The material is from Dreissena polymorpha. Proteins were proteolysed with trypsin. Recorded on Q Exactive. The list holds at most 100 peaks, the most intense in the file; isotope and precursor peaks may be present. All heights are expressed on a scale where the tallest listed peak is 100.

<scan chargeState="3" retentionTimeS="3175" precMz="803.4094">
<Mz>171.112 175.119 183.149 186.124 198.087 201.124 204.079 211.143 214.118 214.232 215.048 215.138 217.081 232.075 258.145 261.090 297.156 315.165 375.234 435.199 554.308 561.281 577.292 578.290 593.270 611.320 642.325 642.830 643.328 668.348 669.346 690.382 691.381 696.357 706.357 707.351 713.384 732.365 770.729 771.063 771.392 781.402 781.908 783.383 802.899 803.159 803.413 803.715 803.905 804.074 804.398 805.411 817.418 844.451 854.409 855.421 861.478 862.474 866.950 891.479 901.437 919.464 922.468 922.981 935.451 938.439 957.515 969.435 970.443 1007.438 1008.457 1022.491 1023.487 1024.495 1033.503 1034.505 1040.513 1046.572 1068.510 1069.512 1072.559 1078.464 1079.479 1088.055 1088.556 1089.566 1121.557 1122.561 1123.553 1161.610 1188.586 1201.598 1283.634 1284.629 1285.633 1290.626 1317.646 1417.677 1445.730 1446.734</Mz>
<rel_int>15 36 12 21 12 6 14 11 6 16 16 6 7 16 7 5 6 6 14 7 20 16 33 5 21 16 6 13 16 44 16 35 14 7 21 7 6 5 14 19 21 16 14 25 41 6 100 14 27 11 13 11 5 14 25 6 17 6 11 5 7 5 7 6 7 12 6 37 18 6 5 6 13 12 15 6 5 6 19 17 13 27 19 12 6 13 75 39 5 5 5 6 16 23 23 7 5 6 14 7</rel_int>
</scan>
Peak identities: precursor+++ (803.413), y10 (1121.557), y10 iso1 (1122.561), y1 (175.119), b2 (186.124), y10++ (561.281), b7-NH3 (696.357), b7 (713.384), b3-H2O (297.156), b3 (315.165), b11 (1188.586)
Proposed sequence: GKEDALVTLNM(ox)VPGESVYGEKR (very likely)
Chemical formula: C103H170N28O36S; Cleavages seen: 6 of 21; Protein: rRNA 2'-O-methyltransferase fibrillarin (DPMN_058230, A0A9D4HF98); Residues: 128-149; Neutral mass: 2407.206 Da; Residues the ladder does not order: G1-K2, D4-V7, T8-M11, P13-K21